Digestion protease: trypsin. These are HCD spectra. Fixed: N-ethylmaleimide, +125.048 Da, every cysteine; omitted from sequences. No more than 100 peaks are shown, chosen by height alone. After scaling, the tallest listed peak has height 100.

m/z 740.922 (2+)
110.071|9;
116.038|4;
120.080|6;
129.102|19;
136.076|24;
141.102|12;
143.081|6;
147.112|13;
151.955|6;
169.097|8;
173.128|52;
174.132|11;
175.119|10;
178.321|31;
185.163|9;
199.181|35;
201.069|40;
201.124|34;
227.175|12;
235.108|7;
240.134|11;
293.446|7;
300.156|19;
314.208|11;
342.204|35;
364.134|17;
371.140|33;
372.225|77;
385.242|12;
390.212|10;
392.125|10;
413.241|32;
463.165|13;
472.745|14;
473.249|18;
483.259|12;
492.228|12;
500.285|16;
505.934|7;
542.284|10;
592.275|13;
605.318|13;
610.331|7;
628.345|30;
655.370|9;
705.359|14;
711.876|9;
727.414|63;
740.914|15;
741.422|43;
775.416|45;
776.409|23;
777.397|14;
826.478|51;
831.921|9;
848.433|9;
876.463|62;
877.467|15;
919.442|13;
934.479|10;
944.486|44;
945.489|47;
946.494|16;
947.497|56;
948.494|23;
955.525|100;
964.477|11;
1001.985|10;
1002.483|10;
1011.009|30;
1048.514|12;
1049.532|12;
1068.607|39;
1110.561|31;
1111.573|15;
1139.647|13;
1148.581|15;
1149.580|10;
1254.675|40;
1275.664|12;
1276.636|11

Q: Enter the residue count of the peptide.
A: The peptide is 14 residues long.

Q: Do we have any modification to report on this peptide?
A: Negative.

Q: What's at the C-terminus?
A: K, that is, lysine.

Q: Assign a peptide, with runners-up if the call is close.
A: LLDALEVVQQPGAK
How sure: firm

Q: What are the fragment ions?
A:
  955.53 y9
  372.23 y4
  727.41 y7
  826.48 y8
  1254.68 y12
  1068.61 y10
  199.18 a2
  342.20 b3
  201.12 y2-NH3
  413.24 b4
  628.35 y6
  300.16 LDA internal
  129.10 y1-H2O
  500.29 y5
  1139.65 y11
  147.11 y1
  227.18 b2
  483.26 y5-NH3
  314.21 a3
  655.37 b6
Probable co-eluting peptide: TVLVYGHYDVQPAALSDGWK, charge 3, m/z 740.37; its peaks: y5 592.28, y6 705.36, y9 944.49, b9 1048.51